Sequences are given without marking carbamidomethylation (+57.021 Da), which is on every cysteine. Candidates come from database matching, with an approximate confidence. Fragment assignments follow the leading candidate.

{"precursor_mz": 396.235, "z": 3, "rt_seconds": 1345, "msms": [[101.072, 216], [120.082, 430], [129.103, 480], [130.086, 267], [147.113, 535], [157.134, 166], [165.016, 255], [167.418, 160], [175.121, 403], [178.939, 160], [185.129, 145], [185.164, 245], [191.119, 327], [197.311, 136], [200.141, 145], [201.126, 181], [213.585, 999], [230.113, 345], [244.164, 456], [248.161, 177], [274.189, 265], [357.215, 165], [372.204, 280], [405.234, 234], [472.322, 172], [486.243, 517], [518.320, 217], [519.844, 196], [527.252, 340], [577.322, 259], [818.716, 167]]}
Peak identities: 147.113 (y1), 244.164 (y4++), 372.204 (b4), 486.243 (b5), 129.103 (y1-H2O), 130.086 (y1-NH3), 101.072 (Imm-Q)
First choice: RGGTNLTQVLK
Est. probability: 90%
Other contenders: none in contention
Chemical formula: C50H91N17O16 | Theoretical neutral mass: 1185.6830 Da | Bond coverage: 4 of 10 | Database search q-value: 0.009 | Protein: Integration host factor (mihF, P71658) | Order taken from the database: R1-T4, L6-T7, Q8-L10

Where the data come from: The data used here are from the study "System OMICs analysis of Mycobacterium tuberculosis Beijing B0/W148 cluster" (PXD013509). The sample was sourced from Mycobacterium tuberculosis. Sample details: material: cells; medium: Middlebrook 7H9 with OADC; extract: whole-cell lysate, in-gel trypsin digest. Proteolytic enzyme: trypsin. Instrument for these spectra: Q Exactive.